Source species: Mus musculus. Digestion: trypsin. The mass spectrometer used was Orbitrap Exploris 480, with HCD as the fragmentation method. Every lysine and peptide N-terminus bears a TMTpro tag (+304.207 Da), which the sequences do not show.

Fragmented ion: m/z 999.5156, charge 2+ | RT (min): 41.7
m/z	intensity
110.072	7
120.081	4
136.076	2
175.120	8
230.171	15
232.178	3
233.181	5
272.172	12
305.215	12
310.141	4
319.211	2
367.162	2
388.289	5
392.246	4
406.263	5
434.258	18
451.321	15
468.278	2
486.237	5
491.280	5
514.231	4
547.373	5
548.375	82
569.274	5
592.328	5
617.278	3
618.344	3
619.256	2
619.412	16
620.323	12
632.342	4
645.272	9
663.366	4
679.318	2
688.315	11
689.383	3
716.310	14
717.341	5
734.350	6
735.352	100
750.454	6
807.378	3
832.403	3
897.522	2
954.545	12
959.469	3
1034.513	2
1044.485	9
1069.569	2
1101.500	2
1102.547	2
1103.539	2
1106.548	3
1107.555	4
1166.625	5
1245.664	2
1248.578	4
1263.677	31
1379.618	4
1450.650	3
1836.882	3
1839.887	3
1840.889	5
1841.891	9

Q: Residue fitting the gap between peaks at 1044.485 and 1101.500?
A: Here the gap is 57.015, a match for glycine (G) with its residue mass of 57.021.

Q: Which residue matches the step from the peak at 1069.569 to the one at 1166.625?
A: Subtraction gives 97.056, which matches the residue mass of proline (P) (97.053).

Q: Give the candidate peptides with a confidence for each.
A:
1. EGEDPPDGFMAPK	almost certain, 99%

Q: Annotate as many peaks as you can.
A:
735.352  b4
548.375  y2
1263.677  y9
434.258  b1
619.412  y3
451.321  y1
620.323  b3
305.215  cleaved tag
954.545  y6
645.272  int. PPDGFM
1044.485  b7
750.454  y4
406.263  a1
717.341  b4-H2O
592.328  a3
1166.625  y8
491.280  b2
120.081  imm. F
514.231  int. PPDGF
310.141  int. DPP
1379.618  b10
1248.578  b9
632.342  y9 2+
1450.650  b11
832.403  b5
1069.569  y7
367.162  int. PPDG
1245.664  y9-H2O
1101.500  b8
897.522  y5
619.256  int. PDGFMA

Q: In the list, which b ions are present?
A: b1, b2, b3, b4, b5, b7, b8, b9, b10 and b11.

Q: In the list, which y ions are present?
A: y1, y2, y3, y4, y5, y6, y7, y8 and y9.